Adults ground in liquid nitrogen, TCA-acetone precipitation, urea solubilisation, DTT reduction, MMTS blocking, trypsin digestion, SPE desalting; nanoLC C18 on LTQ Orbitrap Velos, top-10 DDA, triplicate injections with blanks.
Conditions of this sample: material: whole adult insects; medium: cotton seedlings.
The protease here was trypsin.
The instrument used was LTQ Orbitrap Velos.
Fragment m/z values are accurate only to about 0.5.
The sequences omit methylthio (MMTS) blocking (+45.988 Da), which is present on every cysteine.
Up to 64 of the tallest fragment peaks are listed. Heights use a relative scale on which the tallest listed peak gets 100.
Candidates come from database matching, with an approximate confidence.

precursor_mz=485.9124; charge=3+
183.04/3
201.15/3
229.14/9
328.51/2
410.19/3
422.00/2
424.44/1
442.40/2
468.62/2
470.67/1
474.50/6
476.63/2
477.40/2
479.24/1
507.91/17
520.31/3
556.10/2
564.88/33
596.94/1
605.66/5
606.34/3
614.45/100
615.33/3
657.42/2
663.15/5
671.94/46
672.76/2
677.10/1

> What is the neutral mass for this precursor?
Result 1454.715 Da; calc: (m/z − 1.00728) × 3.

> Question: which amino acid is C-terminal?
K (lysine).

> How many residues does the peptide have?
It contains 13 residues.

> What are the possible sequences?
IDVNGDNAHPLYK, secure, 99%

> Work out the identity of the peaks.
201.15: a2, 229.14: b2, 410.19: y11^3, 422.00: y7^2, 442.40: b4, 507.91: y9^2, 520.31: y4, 564.88: y10^2, 614.45: y11^2 or b6, 671.94: y12^2

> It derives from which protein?
Glutathione peroxidase (PHGPX2, A0A0U1XNR8), residues 124 to 136.

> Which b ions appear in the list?
b2 and b4.

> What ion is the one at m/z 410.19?
At m/z 410.19: y11^3, corresponding to the last 11 residues (VNGDNAHPLYK), charge 3+.

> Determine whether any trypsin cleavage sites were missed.
Zero missed sites.